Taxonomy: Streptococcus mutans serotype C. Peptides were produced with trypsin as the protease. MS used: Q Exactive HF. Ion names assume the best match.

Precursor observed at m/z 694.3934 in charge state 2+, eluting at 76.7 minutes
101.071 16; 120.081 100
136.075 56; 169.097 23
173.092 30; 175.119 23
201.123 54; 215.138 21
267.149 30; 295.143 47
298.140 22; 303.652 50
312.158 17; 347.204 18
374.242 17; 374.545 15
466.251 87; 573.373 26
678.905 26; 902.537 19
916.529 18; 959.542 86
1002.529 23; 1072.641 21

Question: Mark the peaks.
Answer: 175.119 y1 | 347.204 y3 | 573.373 y5 | 902.537 y8 | 959.542 y9 | 1072.641 y10 | 169.097 b2-H2O | 298.140 b3-H2O

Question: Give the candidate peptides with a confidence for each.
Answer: VSELGDTILIATR (confident, 99%)

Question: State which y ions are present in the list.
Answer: y1, y3, y5, y8, y9 and y10.

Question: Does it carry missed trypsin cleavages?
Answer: None.

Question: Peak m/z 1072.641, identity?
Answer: m/z 1072.641 is due to y10, that is, the last 10 residues (LGDTILIATR), charge 1+.

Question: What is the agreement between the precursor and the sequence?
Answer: The theoretical m/z is 694.3932, which gives an error of +0.3 ppm.